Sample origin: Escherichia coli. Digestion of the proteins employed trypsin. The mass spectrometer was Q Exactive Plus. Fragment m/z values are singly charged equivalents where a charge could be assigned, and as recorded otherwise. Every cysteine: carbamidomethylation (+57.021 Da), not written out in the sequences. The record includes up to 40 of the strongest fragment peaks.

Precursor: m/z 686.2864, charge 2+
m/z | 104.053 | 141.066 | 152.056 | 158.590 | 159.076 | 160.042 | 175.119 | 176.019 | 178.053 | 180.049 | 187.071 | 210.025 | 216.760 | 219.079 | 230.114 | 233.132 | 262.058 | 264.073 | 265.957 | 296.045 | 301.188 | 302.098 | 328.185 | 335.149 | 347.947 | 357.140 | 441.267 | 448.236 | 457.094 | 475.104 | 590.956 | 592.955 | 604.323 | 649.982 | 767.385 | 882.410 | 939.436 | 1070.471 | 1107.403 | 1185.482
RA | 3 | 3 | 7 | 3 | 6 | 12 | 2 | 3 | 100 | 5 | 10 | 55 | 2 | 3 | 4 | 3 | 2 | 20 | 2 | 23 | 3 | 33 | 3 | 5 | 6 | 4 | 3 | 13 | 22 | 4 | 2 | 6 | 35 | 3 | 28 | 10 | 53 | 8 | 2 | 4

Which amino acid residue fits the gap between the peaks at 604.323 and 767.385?
A residue mass of 163.063, that of tyrosine (Y), matches the observed gap of 163.062.

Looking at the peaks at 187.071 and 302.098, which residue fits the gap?
For a gap of 115.027, the match is aspartate (D), with residue mass 115.027.

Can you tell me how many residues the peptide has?
12 residues in total.

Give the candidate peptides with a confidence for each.
- GEDMGDYGVLCR (99%)

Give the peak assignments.
y1+ 175.12
y2+ 335.15
y3+ 448.24
y5+ 604.32
y6+ 767.39
y7+ 882.41
y8+ 939.44
y9+ 1070.47
b2+ 187.07
b3+ 302.10
a2+ 159.08
imm M 104.05

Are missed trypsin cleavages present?
Zero.

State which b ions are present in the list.
b2 and b3.